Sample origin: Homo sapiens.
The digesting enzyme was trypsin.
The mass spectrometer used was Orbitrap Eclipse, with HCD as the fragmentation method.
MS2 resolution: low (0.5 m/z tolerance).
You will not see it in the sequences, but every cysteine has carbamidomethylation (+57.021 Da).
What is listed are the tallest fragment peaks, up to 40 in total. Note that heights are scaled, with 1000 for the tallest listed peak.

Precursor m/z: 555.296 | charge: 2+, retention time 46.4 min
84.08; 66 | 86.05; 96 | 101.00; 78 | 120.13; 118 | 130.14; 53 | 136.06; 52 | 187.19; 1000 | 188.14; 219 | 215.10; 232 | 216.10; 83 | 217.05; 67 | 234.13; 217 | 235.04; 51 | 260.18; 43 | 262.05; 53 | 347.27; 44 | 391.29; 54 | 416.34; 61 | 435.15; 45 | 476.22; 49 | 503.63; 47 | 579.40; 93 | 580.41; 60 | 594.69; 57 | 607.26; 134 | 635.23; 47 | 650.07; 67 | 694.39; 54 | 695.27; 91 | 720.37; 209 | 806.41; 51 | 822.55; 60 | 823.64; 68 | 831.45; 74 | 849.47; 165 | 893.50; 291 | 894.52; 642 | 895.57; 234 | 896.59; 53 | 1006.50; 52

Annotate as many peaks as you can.
234.13 y2
347.27 y3
607.26 y5
823.64 y7
894.52 y8
130.14 y1-NH3
806.41 y7-NH3
86.05 imm(L/I)
120.13 imm(F)
895.57 y8 M+1

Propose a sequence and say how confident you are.
SQASEFLLSK - 99%